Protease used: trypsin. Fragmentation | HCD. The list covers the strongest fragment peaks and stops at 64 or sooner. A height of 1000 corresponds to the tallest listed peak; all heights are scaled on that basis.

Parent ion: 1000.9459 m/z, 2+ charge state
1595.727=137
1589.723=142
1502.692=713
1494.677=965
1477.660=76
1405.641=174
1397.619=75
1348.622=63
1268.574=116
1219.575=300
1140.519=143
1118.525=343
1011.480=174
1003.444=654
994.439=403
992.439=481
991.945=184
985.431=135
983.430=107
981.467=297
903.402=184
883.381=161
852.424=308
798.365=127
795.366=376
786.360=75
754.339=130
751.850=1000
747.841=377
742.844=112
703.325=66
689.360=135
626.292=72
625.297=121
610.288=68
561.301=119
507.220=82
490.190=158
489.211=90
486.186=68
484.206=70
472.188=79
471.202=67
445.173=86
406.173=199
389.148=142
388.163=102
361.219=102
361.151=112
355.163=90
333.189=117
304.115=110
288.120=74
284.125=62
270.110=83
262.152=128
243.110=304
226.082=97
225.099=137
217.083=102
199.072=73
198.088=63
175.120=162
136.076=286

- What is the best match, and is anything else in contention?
  QNYTPEQEKEEYEASR (almost certain)

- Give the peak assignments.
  {"136.08": "imm Y", "175.12": "y1", "225.10": "b2-H2O", "226.08": "b2-NH3", "243.11": "b2", "262.15": "y2", "270.11": "internal EAS-H2O", "288.12": "internal EAS", "333.19": "y3", "355.16": "internal PEQ", "388.16": "b3-H2O", "389.15": "b3-NH3", "406.17": "b3", "484.21": "internal PEQE", "489.21": "b4-H2O", "490.19": "b4-NH3", "507.22": "b4", "625.30": "y5", "747.84": "y12++", "754.34": "y6", "798.37": "y13++", "883.38": "y7", "991.95": "prec-H2O++", "992.44": "prec-NH3++", "1011.48": "y8", "1118.53": "b9", "1140.52": "y9", "1268.57": "y10", "1397.62": "y11", "1477.66": "y12-NH3", "1494.68": "y12", "1595.73": "y13"}